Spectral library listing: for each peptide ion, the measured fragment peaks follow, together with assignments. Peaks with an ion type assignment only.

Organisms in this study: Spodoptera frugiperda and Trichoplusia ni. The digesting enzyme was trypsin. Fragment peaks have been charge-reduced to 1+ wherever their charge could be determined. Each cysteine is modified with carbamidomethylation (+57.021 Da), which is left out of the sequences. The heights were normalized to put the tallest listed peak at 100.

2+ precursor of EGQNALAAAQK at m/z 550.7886
(129.102, 5) [y1-H2O]
(130.086, 3) [y1-NH3]
(147.113, 17) [y1]
(169.060, 17) [b2-H2O]
(186.088, 30) [int(GQ)]
(200.104, 4) [int(AQ)]
(256.165, 4) [int(ALA)]
(257.162, 11) [y2-H2O]
(258.145, 18) [y2-NH3]
(271.138, 4) [int(AAQ)]
(275.172, 12) [y2]
(297.120, 34) [b3-H2O]
(315.131, 4) [b3]
(327.203, 5) [int(ALAA)]
(342.178, 4) [int(AAAQ)]
(346.210, 36) [y3]
(411.164, 22) [b4-H2O]
(412.151, 11) [b4-NH3]
(417.246, 44) [y4]
(471.260, 5) [y5-NH3]
(482.198, 67) [b5-H2O]
(488.283, 100) [y5]
(500.213, 4) [b5]
(595.280, 5) [b6-H2O]
(601.367, 94) [y6]
(672.403, 52) [y7]
(786.447, 77) [y8]
Reliability: 0.99

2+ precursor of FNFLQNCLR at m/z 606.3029
(120.081, 56) [imm(F)]
(175.119, 11) [y1]
(234.124, 17) [a2]
(245.092, 17) [b2-NH3]
(262.119, 68) [b2]
(288.202, 3) [y2]
(375.201, 3) [int(NFL)]
(392.162, 4) [b3-NH3]
(409.186, 21) [b3]
(448.234, 9) [y3]
(562.276, 36) [y4]
(673.313, 14) [y5-NH3]
(690.337, 97) [y5]
(803.420, 84) [y6]
(933.460, 3) [y7-NH3]
(950.488, 100) [y7]
(1047.499, 3) [y8-NH3]
(1064.528, 15) [y8]
Reliability: 0.99

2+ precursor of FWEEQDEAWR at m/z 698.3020
(120.081, 15) [imm(F)]
(159.092, 9) [imm(W)]
(175.119, 7) [y1]
(288.133, 3) [int(WE-CO)]
(306.160, 30) [a2]
(316.129, 3) [int(WE)]
(334.155, 19) [b2]
(344.172, 2) [y2-NH3]
(361.198, 4) [y2]
(432.236, 8) [y3]
(445.174, 1) [int(WEE)]
(463.199, 4) [b3]
(561.278, 15) [y4]
(676.304, 13) [y5]
(787.339, 5) [y6-NH3]
(804.365, 19) [y6]
(915.395, 4) [y7-H2O]
(916.386, 3) [y7-NH3]
(933.408, 45) [y7]
(1044.437, 16) [y8-H2O]
(1062.450, 100) [y8]
(1248.524, 9) [y9]
Reliability: 0.99

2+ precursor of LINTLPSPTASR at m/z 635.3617
(159.077, 2) [int(AS)]
(175.118, 4) [y1]
(198.088, 2) [int(NT-H2O)]
(199.181, 15) [a2]
(215.137, 2) [int(TL)]
(216.098, 4) [int(NT)]
(227.174, 7) [b2]
(311.172, 3) [int(INT-H2O)]
(329.183, 2) [int(INT)]
(341.218, 2) [b3]
(424.255, 10) [b4-H2O]
(442.265, 8) [b4]
(618.320, 2) [y6]
(698.345, 2) [y7-NH3]
(715.373, 100) [y7]
(828.457, 4) [y8]
(929.509, 3) [y9]
(1043.555, 24) [y10]
Reliability: 0.99

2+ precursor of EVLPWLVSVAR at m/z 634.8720
(159.092, 1) [imm(W)]
(175.119, 2) [y1]
(201.124, 16) [a2]
(211.108, 4) [b2-H2O]
(229.118, 15) [b2]
(256.145, 7) [int(PW-CO)]
(284.139, 12) [int(PW)]
(397.224, 6) [int(LPW)]
(432.257, 8) [y4]
(496.292, 1) [int(VLPW)]
(531.325, 17) [y5]
(644.410, 27) [y6]
(830.490, 17) [y7]
(927.542, 100) [y8]
(1040.629, 12) [y9]
Reliability: 0.99